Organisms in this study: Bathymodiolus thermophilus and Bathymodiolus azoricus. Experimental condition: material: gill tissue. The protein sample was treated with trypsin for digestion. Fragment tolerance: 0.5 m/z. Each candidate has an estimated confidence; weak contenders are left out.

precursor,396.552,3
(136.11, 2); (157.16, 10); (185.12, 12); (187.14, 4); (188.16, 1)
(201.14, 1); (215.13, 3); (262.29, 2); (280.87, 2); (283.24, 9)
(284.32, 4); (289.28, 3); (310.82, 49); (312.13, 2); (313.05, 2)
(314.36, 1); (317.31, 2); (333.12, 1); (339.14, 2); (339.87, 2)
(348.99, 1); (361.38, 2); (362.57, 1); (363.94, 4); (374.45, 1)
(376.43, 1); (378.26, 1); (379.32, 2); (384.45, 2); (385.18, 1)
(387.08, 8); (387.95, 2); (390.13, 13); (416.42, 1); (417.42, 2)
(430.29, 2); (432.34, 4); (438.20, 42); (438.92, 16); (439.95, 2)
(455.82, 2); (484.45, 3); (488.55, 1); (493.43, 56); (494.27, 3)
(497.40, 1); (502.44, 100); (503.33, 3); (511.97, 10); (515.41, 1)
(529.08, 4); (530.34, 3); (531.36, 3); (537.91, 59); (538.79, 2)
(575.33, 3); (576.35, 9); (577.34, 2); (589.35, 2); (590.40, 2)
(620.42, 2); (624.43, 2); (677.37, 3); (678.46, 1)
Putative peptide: LAESYGHLGIK
Confidence in the match: favoured
Alternative assignments: LAESYGHIGIK - outside chance
I/L variants: identical fragment masses.
Observed mass: 1186.634 Da
Annotation (first sequence):
136.11 → imm. Y
157.16 → a2
185.12 → b2
310.82 → b6++
438.20 → y8++
493.43 → y9-H2O++
502.44 → y9++
537.91 → y10++
624.43 → y6